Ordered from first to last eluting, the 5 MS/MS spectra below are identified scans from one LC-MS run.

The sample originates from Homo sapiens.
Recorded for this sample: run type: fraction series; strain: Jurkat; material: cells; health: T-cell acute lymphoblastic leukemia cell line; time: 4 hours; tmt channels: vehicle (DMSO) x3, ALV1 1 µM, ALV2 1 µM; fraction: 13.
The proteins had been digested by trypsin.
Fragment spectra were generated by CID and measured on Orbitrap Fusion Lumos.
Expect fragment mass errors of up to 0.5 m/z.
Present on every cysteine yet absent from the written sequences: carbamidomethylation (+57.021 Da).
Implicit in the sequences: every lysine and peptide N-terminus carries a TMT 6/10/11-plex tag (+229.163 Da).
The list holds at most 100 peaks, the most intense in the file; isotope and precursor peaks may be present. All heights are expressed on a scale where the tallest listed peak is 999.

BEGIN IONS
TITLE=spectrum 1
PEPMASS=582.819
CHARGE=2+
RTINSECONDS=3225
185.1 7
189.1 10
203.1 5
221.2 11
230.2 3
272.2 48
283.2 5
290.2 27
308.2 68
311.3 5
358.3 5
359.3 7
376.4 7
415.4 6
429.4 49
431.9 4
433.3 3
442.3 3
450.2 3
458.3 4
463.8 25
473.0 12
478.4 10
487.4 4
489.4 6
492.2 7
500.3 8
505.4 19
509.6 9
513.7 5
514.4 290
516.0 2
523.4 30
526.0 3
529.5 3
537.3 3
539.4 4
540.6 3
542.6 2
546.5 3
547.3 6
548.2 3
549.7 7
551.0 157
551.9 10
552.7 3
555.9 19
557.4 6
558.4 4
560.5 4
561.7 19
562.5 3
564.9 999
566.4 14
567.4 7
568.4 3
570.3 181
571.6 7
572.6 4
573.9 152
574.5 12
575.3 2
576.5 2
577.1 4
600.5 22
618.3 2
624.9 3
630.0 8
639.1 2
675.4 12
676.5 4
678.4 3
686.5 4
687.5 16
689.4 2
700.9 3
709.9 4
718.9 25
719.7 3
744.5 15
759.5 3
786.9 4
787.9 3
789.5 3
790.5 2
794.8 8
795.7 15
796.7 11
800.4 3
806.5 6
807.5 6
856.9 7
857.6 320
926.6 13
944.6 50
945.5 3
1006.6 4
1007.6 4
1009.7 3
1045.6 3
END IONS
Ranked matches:
1. QELSGISTT (secure)
Molecular formula: C46[13C]4H86N11[15N]O19; Share of listed intensity explained: 22%; Organism: Homo sapiens; Observed mass: 1163.623 Da
Ions assigned:
ion	m/z
b6+	857.6
p-H2O++	573.9
y3+	308.2
b7+	944.6
y3-H2O+	290.2
b3+	600.5
b7+ isotope	945.5

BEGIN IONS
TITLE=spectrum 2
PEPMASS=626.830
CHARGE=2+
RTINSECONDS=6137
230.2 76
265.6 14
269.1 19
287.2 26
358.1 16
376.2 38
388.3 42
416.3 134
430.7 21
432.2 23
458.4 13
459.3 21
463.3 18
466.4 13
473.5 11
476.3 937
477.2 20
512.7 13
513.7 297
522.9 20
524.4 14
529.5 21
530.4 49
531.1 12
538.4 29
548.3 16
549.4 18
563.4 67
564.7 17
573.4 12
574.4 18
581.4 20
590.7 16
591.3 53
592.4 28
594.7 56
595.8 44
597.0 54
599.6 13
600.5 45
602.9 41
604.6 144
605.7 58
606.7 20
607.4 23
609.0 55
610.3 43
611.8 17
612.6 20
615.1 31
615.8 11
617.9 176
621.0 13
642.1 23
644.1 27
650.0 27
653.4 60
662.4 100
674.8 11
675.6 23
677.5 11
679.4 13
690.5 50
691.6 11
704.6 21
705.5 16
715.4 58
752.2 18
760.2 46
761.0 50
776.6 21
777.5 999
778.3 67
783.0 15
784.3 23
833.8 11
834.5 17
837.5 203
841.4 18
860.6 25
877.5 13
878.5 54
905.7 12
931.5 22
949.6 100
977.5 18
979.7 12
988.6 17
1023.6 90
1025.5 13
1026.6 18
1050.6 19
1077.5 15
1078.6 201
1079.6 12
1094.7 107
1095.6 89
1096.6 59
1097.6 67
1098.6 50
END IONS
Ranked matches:
1. WFVDTAER (secure)
Molecular formula: C55[13C]4H86N13[15N]O16; Share of listed intensity explained: 56%; Organism: Homo sapiens; Observed mass: 1251.645 Da
Ions assigned:
ion	m/z
b4+	777.5
y4+	476.3
y7+	837.5
b7+	1078.6
p-H2O++	617.9
b1+	416.3
b3+	662.4
b6+	949.6
b4+ isotope	778.3
b2+	563.4
b5+	878.5
y5+	591.3
y6+	690.5
a1+	388.3
y5+ isotope	592.4
b5-H2O+	860.6
b6-H2O+	931.5
y4-NH3+	459.3
y4+ isotope	477.2
b7+ isotope	1079.6
y6+ isotope	691.6

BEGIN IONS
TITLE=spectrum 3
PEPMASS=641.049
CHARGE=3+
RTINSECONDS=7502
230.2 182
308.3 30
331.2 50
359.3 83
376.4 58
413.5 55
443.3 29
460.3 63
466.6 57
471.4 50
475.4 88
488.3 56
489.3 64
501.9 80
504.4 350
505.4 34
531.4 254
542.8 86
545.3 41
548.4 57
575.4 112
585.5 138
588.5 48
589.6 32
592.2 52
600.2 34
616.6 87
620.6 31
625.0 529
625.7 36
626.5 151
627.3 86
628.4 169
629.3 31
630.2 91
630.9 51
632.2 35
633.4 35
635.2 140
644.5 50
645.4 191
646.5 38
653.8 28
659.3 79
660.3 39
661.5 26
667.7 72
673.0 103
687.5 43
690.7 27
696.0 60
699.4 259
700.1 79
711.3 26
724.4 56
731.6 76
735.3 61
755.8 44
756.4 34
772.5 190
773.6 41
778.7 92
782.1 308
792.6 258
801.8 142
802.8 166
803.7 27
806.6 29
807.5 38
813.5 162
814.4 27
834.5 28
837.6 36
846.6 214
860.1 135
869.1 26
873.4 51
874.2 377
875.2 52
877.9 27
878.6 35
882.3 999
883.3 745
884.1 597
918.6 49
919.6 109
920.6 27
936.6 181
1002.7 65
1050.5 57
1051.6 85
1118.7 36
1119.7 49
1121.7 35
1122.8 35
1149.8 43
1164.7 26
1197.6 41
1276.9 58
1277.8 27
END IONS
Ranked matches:
1. ETAIQFKPPLYR (secure)
Molecular formula: C85[13C]8H147N19[15N]2O22; Share of listed intensity explained: 28%; Organism: Homo sapiens; Observed mass: 1920.125 Da
Ions assigned:
ion	m/z
b11++	874.2
y11++	782.1
b10++	792.6
b3+	531.4
y5+	645.4
b5+	772.5
y5-NH3+	628.4
b4-H2O+	626.5
p-H2O+++	635.2
y7++	575.4
b6+	919.6
b1+	359.3
y6++	501.9
y10++	731.6
y6+	1002.7
y9++	696.0
b7+	1276.9
y4+	548.4
b4+	644.5
a1+	331.2
y7+	1149.8
b5+ isotope	773.6
y5+ isotope	646.5
y5-NH3+ isotope	629.3
b6+ isotope	920.6

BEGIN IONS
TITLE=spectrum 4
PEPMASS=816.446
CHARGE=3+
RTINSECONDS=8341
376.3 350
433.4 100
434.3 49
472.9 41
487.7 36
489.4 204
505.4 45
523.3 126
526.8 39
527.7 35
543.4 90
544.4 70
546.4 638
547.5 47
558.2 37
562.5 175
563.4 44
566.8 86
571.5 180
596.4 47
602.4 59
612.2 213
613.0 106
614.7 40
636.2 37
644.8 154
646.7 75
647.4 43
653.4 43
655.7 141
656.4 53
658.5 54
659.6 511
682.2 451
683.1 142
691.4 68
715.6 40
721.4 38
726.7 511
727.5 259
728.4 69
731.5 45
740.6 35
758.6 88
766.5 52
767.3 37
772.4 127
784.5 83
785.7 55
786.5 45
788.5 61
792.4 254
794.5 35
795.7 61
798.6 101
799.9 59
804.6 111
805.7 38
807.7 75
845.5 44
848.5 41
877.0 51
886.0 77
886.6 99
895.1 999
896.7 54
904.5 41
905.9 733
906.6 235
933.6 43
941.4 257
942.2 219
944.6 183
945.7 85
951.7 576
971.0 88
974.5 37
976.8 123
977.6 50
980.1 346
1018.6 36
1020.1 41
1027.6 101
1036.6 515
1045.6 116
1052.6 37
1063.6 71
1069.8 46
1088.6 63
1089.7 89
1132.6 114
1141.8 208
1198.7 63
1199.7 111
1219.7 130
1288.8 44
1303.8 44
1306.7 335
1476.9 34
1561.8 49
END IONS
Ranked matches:
1. QLMEQDASSSPSAQVIGLK (secure)
Molecular formula: C99[13C]8H181N25[15N]2O35S; Share of listed intensity explained: 49%; Organism: Homo sapiens; Observed mass: 2446.316 Da
Ions assigned:
ion	m/z
b15++	895.1
y3+	546.4
b16++	951.7
b18++	1036.6
y4+	659.6
y1+	376.3
b17++	980.1
b10+	1306.7
y9+	1141.8
y2+	489.4
y9++	571.5
y9-H2O++	562.5
b10-H2O++	644.8
b9+	1219.7
b13-H2O++	772.4
b7++ or y8++	523.3
b7+ or y18++	1045.6
b8+	1132.6
b7-H2O+ or b18-H2O++	1027.6
y6+	886.6
b17-H2O++	971.0
y5+	758.6
b15-H2O++	886.0
b3+	602.4
y11++	658.5
b13+	1561.8
y3+ isotope	547.5
b4+	731.5
b14++	845.5
b6+	974.5
y5-H2O+	740.6

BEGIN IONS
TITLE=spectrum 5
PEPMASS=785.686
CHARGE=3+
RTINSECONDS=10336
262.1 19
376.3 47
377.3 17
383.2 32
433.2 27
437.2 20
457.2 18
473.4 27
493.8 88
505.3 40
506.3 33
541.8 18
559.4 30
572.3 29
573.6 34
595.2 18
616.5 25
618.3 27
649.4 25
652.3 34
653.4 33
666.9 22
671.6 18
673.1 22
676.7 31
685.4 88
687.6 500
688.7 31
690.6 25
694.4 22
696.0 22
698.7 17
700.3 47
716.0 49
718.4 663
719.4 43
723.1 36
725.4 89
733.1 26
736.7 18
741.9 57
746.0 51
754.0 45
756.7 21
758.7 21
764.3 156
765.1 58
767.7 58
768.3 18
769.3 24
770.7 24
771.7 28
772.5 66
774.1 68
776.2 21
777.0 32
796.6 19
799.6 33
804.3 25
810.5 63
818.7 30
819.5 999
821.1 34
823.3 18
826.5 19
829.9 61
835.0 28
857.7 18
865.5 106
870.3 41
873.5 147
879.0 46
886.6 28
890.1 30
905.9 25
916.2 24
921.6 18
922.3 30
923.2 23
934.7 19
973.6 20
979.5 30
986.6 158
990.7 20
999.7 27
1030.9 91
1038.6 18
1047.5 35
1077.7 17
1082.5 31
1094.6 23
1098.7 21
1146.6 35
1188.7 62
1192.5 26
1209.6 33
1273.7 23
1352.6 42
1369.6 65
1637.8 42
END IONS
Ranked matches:
1. TDLGAWLCDDNFPDDESR (secure)
Molecular formula: C97[13C]4H148N25[15N]O37S; Share of listed intensity explained: 58%; Organism: Homo sapiens; Observed mass: 2354.036 Da
Ions assigned:
ion	m/z
b12++	819.5
y6+	718.4
b5+	687.6
b7+	986.6
b6+	873.5
y7+	865.5
b7++	493.8
y11++	685.4
y11+	1369.6
b12-H2O++	810.5
y12++	741.9
b11++	746.0
y6+ isotope	719.4
b12+	1637.8
y11-NH3+	1352.6
b8+	1146.6
b16++	1047.5
y10+	1209.6
b5+ isotope	688.7
y8+	979.5
b3+	559.4
y13++	835.0
y10-NH3+	1192.5
b4+	616.5
y9+	1094.6